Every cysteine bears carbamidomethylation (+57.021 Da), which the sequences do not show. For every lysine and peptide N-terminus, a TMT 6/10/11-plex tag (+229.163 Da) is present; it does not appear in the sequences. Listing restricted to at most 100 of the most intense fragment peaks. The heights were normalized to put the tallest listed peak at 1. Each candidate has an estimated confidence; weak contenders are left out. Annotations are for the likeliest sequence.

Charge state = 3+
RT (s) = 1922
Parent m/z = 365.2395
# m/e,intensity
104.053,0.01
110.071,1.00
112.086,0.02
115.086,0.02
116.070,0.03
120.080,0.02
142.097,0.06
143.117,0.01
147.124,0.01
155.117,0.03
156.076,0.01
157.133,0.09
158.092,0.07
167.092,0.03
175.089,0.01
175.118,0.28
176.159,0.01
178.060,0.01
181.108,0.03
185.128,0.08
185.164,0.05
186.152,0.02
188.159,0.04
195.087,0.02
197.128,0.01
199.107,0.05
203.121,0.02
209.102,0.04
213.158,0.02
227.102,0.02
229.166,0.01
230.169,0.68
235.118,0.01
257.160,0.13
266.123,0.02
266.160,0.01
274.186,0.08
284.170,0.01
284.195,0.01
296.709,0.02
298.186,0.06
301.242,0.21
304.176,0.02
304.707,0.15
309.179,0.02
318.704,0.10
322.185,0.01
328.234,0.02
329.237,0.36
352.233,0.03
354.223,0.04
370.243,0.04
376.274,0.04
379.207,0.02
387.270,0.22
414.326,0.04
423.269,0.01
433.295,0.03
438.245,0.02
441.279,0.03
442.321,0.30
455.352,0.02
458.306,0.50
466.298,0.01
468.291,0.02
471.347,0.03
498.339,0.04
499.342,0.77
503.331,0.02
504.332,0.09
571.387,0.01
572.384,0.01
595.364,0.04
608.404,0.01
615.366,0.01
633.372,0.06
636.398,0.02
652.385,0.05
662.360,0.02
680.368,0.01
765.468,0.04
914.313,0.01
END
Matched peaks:
* 175.118 = y1
* 274.186 = y2
* 387.270 = y3
* 458.306 = y4
* 595.364 = y5
* 298.186 = y5^2
* 652.385 = y6
* 765.468 = y7
* 329.237 = b1
* 442.321 = b2
* 499.342 = b3
* 636.398 = b4
* 318.704 = b4^2
* 354.223 = b5^2
* 158.092 = y1-NH3
* 257.160 = y2-NH3
* 370.243 = y3-NH3
* 441.279 = y4-NH3
* 301.242 = a1
* 414.326 = a2
* 471.347 = a3
* 608.404 = a4
* 157.133 = internal AL-CO
* 167.092 = internal GH-CO
* 181.108 = internal HA-CO
* 185.128 = internal AL
* 185.164 = internal LV-CO
* 195.087 = internal GH
* 209.102 = internal HA
* 213.158 = internal LV
* 266.123 = internal GHA
* 284.195 = internal ALV
* 322.185 = internal HAL
* 379.207 = internal LGHA
* 110.071 = immonium H
* 112.086 = immonium R-NH3
* 230.169 = whole tag
Hits:
#1 VLGHALVR [99%]
Error: -0.3 ppm
Backbone bonds with an ion: 7 of 7
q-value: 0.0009
Source protein: Acyl-coenzyme A oxidase (ACOX3, A0ABI7Z2U2)
Residues: 85-92
Organism: Felis catus
Order not shown by the fragments: none

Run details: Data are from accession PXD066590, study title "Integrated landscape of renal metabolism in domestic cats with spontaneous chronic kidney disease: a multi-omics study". Species sampled: Felis catus. Recorded for this sample: material: kidney cortex. Peptides were produced with trypsin as the protease. The peptides were measured on Orbitrap Fusion Lumos.